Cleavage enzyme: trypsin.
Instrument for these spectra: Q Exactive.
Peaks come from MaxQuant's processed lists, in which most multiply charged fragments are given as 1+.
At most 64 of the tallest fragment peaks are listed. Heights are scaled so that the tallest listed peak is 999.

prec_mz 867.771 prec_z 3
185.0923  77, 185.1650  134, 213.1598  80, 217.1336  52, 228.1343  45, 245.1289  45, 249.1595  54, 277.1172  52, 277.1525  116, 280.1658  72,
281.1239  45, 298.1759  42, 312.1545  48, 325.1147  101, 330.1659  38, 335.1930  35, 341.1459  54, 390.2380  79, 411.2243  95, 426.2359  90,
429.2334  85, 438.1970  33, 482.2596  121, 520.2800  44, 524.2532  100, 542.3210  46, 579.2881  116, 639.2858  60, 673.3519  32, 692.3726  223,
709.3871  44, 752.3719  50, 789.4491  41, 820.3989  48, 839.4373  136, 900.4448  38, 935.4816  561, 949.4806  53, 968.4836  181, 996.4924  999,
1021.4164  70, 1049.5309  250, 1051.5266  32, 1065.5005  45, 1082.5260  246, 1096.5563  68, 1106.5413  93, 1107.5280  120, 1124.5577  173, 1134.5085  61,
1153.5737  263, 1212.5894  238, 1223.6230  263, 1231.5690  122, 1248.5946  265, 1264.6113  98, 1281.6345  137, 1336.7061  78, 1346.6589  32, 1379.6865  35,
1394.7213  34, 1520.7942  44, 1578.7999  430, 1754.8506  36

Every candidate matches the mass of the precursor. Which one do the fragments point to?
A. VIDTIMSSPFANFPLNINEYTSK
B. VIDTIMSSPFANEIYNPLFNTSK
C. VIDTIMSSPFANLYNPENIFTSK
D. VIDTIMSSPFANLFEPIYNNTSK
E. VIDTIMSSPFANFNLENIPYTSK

C
Totals of matched b and y ions: 7 for A, 7 for B, 11 for C, 9 for D and 6 for E.

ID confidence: 99%
Assigned peaks: 185.1650 a2 | 213.1598 b2 | 298.1759 y5 2+ | 312.1545 int. IDT-H2O | 330.1659 int. IDT | 335.1930 y3 | 341.1459 int. NPE | 411.2243 b4-H2O | 429.2334 b4 | 482.2596 y4 | 542.3210 b5 | 673.3519 b6 | 709.3871 y6 | 820.3989 y14-H2O 2+ | 935.4816 y8 | 1049.5309 y9 | 1212.5894 y10